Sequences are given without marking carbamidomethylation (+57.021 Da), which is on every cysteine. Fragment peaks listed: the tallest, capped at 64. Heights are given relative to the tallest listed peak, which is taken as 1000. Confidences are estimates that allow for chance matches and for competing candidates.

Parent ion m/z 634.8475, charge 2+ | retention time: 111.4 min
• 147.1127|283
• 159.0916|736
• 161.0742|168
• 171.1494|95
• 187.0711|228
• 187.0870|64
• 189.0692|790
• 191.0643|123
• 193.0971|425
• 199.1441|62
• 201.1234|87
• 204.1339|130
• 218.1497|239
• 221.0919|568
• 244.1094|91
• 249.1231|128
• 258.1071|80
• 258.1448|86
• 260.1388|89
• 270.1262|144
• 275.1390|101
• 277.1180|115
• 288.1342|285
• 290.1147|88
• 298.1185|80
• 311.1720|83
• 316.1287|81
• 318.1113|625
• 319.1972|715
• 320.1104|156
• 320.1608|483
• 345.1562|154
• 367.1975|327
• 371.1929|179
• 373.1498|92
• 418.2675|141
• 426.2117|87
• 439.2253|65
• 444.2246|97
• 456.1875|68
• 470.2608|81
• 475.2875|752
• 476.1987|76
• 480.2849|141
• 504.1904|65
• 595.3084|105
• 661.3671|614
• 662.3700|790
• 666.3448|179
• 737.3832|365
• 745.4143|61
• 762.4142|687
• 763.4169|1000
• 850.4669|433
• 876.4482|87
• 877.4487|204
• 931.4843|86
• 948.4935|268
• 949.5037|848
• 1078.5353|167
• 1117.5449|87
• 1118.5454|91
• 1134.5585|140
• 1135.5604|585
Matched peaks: [(147.11, "y1 +K"), (204.13, "y2 +G"), (367.20, "y3 +Y"), (480.28, "y4 +I"), (595.31, "y5 +D"), (666.34, "y6 +A"), (737.38, "y7 +A"), (850.47, "y8 +L"), (221.09, "b2 +GY"), (320.16, "b3 +V"), (193.10, "a2"), (258.11, "internal-AAD"), (371.19, "internal-LAAD")]
Rank 1: GYVVLAADIYGK - very high, 99%
Modified residues: none
Precursor mass error: -0.6 ppm
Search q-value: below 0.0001
Protein's organism: Bdellovibrio bacteriovorus
Precursor neutral mass: 1267.680 Da
Residues the ladder does not order: G1-Y2
Probably mixed in: MGEWTWGVTAK, 2+, precursor 633.31. Ions: b2 189.07, y2 218.15, b3 318.11, y3 319.20, y4 418.27, y5 475.29, b4 504.19, y6 661.37, y7 762.41, y8 948.49, y10 1134.56

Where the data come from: Conditions of this sample: organism: Bdellovibrio bacteriovorus; material: cells; extract: whole cell extract; method: Q Exactive, HCD, 120 min gradient. Proteins were subjected to digestion with trypsin. The fragmentation method was HCD.